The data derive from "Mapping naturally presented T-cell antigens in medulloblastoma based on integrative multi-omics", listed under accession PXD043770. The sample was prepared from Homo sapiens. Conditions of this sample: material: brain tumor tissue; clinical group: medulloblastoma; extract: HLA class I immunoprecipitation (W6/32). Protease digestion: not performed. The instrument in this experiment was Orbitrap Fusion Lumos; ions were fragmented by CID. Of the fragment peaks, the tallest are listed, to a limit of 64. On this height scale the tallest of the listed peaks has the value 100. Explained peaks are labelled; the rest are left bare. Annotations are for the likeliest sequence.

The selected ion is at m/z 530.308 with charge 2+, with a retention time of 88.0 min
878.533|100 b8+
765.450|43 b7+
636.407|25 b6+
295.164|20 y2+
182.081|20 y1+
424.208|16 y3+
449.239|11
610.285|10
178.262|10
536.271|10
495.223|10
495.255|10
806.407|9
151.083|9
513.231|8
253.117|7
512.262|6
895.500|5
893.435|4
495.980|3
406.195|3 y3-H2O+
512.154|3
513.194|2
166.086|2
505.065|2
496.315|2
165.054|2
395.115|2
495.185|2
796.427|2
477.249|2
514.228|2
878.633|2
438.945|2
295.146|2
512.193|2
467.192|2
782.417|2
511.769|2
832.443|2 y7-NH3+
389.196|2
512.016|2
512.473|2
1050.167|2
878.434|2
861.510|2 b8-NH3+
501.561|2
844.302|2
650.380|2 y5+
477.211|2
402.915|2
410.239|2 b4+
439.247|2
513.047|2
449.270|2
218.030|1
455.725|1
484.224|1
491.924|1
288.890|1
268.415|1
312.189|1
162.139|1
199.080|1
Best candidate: LPAQLLELY
How sure: 0.99
Share of listed intensity explained: 56% | Backbone bonds with an ion: 4 of 8 | Source protein: Raftlin (RFTN1, Q14699) | Residues: 65-73 | Taxon: Homo sapiens | Stretches of unproven order: L1-Q4